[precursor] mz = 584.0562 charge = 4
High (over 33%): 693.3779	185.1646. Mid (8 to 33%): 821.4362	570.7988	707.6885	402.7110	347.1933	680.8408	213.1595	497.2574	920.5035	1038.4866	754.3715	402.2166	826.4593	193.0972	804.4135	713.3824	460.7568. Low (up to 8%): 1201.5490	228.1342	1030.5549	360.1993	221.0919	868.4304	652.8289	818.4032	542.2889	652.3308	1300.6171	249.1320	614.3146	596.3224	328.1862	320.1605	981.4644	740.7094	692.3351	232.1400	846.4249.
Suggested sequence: LVDAAKDIFGYGYVQPVHQGR
ID confidence: firm, 99%
Modifications: none | Chemical formula: C107H161N29O30 | Monoisotopic mass: 2332.1964 Da | Bond coverage: 17 of 20
Assigned peaks:
y6 693.38
a2 185.16
y7 821.44
y10^2 570.80
y19^3 707.69
y7-NH3^2 402.71
y6^2 347.19
y12^2 680.84
b2 213.16
y4 497.26
y8 920.50
y13^2 754.37
b8 826.46
internal GY-CO 193.10
y7-NH3 804.41
b7 713.38
y8^2 460.76
internal VQ 228.13
b10 1030.55
y3 360.20
internal GY 221.09
y15^2 868.43
y11^2 13C 652.83
y9^2 542.29
y11^2 652.33
y4^2 249.13
y5 596.32
b3 328.19
internal GYV 320.16
y20^3 740.71
y2 232.14

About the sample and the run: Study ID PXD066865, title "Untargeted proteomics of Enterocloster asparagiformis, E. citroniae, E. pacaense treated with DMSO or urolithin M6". Digestion protease: trypsin. Spectra from Orbitrap Fusion.